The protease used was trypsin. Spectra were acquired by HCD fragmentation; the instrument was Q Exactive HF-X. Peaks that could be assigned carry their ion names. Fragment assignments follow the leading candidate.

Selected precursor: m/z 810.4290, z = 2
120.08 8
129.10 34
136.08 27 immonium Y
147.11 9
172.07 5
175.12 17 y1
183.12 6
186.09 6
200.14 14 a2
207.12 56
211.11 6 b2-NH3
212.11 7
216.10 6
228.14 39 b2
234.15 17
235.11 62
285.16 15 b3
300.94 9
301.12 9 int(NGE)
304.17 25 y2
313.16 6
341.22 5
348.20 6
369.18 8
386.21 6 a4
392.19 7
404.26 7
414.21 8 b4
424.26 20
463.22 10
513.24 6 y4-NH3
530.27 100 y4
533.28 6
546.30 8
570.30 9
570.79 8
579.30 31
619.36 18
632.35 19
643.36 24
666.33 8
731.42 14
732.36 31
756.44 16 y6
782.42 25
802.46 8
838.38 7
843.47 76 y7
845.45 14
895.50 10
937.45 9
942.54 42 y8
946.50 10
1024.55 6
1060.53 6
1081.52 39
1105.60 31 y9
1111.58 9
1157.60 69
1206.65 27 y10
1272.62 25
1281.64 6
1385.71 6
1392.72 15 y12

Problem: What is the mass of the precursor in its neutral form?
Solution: In daltons, 1618.843, from (m/z − 1.00728) × 2.

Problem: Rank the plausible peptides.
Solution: LNGETYVSLIPEER
Est. probability: 99%
Other possibilities: none
Likely co-fragmented peptide: KFDAAVVANADNTSELYSQAVSK, 3+, precursor 810.08. Ions: y1 at 147.11; y2 at 234.15; y4 at 404.26; b6 at 632.35; b7 at 731.42; y7 at 782.42; b8 at 802.46; y8 at 895.50; y9 at 1024.55; y10 at 1111.58